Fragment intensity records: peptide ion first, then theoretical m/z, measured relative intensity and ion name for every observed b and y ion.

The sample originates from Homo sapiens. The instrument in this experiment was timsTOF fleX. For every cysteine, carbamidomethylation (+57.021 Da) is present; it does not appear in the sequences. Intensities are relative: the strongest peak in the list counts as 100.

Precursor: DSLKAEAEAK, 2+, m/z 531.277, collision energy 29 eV
[203.07] 38 b2
[218.15] 29 y2
[316.15] 49 b3
[347.19] 38 y3
[418.23] 21 y4
[444.25] 66 b4
[515.28] 62 b5
[547.27] 39 y5
[618.31] 92 y6
[644.32] 39 b6
[715.36] 31 b7
[746.40] 100 y7
[844.40] 27 b8
[859.49] 37 y8
[915.44] 25 b9

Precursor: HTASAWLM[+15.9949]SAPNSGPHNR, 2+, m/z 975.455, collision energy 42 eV
[239.11] 100 b2
[310.15] 38 b3
[468.22] 35 b5
[523.27] 27 y4
[580.30] 60 y5
[654.30] 53 b6
[667.33] 20 y6
[767.38] 13 b7
[878.42] 80 y8
[914.42] 28 b8
[949.46] 17 y9
[1001.45] 34 b9
[1036.49] 38 y10
[1072.49] 13 b10
[1183.53] 41 y11
[1296.61] 45 y12

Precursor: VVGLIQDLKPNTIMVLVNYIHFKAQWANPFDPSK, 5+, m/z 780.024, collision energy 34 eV
[256.17] 50 b3
[331.20] 33 y3
[369.25] 64 b4
[482.33] 100 b5
[593.29] 43 y5
[595.29] 6 y10++
[639.87] 69 b12++
[690.35] 55 y6
[725.42] 45 b7
[804.39] 28 y7
[836.92] 23 y14++
[838.50] 62 b8
[868.01] 43 b16++
[875.43] 21 y8
[893.46] 64 y15++
[974.99] 55 y16++
[1032.01] 21 y17++
[1061.51] 24 y9
[1081.54] 36 y18++
[1187.62] 46 y20++
[1253.14] 52 y21++

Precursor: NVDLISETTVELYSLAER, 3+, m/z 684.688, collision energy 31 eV
[304.16] 58 y2
[329.15] 72 b3
[369.69] 55 y6++
[375.20] 35 y3
[442.23] 48 b4
[488.28] 51 y4
[490.76] 56 y8++
[540.29] 83 y9++
[555.31] 50 b5
[575.31] 42 y5
[641.34] 71 y11++
[642.35] 42 b6
[738.38] 100 y6
[749.38] 58 y13++
[771.39] 34 b7
[805.92] 41 y14++
[851.46] 33 y7
[862.46] 61 y15++
[872.44] 92 b8
[973.48] 6 b9
[980.50] 81 y8
[1072.55] 39 b10
[1079.57] 49 y9
[1180.62] 11 y10
[1201.59] 34 b11
[1281.67] 31 y11

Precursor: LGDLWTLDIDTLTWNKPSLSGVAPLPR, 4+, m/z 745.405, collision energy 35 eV
[241.66] 76 y4++
[286.14] 71 b3
[385.26] 60 y3
[399.22] 48 b4
[482.31] 100 y4
[547.32] 57 y11++
[553.35] 50 y5
[585.30] 36 b5
[611.37] 96 y12++
[652.41] 39 y6
[668.39] 62 y13++
[686.35] 63 b6
[709.44] 55 y7
[761.43] 42 y14++
[796.47] 10 y8
[799.43] 73 b7
[811.95] 87 y15++
[868.50] 63 y16++
[914.46] 36 b8
[919.02] 83 y17++
[976.53] 67 y18++
[996.58] 10 y10
[1027.55] 51 b9
[1035.53] 40 b18++
[1093.64] 21 y11
[1142.57] 10 b10
[1164.10] 48 b21++
[1243.62] 41 b11
[1356.70] 49 b12